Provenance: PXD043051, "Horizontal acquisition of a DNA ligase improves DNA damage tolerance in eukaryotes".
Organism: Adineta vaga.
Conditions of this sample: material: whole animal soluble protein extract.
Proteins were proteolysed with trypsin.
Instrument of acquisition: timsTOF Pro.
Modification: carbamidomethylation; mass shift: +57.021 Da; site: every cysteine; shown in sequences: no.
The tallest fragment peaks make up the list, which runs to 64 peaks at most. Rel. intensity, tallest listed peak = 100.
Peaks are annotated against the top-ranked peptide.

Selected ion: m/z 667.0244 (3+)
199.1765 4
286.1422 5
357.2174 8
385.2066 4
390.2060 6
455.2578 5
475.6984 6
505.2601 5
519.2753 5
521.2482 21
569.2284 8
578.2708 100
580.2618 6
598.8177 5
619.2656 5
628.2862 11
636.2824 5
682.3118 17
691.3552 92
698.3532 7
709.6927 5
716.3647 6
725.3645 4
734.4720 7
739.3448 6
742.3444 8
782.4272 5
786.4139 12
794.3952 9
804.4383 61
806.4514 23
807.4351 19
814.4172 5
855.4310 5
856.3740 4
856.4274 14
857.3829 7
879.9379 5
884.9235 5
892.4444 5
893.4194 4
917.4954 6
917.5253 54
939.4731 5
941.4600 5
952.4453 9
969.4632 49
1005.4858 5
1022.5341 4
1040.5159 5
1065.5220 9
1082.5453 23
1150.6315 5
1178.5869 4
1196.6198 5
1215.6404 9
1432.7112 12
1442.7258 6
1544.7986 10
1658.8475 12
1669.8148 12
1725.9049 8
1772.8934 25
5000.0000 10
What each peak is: 390.2060: y(3), 521.2482: y(4), 578.2708: y(5), 691.3552: y(6), 804.4383: y(7), 917.5253: y(8), 286.1422: b(3), 385.2066: b(4), 628.2862: b(6), 855.4310: b(8), 969.4632: b(9), 1082.5453: b(10), 952.4453: b(9)-NH3, 1065.5220: b(10)-NH3, 1178.5869: b(11)-NH3, 455.2578: internal-LNNI
Best hit: IDGVDQLNNILIIGMTNR
Estimated confidence: high
Intensity explained: 55%
Backbone bonds with an ion: 11 of 17
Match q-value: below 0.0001
Measured neutral mass: 1998.051 Da